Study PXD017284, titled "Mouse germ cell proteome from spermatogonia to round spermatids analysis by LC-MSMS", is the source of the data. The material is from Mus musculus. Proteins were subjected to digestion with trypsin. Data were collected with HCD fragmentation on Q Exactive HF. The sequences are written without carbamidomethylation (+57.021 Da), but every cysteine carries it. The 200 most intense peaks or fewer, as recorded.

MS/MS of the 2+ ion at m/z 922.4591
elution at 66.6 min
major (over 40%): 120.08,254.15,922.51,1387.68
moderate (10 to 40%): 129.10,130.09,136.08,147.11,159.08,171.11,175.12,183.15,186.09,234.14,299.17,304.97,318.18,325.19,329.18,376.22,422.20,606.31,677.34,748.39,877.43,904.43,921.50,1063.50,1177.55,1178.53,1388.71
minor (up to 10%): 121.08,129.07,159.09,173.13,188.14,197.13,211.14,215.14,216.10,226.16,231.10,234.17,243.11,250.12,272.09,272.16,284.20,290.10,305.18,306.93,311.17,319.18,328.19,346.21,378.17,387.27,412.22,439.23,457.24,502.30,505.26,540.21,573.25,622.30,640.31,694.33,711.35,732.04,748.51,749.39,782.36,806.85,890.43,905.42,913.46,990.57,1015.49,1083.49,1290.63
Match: GTLGQPLNWEAATEAASK [firm, 99%]
Monoisotopic mass: 1842.9112 Da
Precursor error: -4.1 ppm
Matched intensity: 56%
Backbone bonds with an ion: 16 of 17
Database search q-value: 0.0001
Organism: Mus musculus
Observed mass: 1842.904 Da
Fragment assignments:
y1-18 129.10
y1-17 130.09
y1 147.11
b2 159.08
imm. W 159.09
internal LG 171.11
internal PL-28 183.15
internal GQ 186.09
internal TL-18 197.13
internal PL 211.14
internal TL 215.14
internal TE 231.10
y2 234.14
b3-18 254.15
b3 272.16
internal LGQ 299.17
y3 305.18
b4-18 311.17
internal PLN 325.19
b4 329.18
y4 376.22
b5-18 439.23
b5 457.24
y5 505.26
y6 606.31
y7 677.34
y13(2+) 694.33
internal PLNWEA 711.35
y8 748.39
y8 13C 749.39
y9 877.43
precursor-18(2+) 913.46
y10 1063.50
y11 1177.55
y12 1290.63
y13 1387.68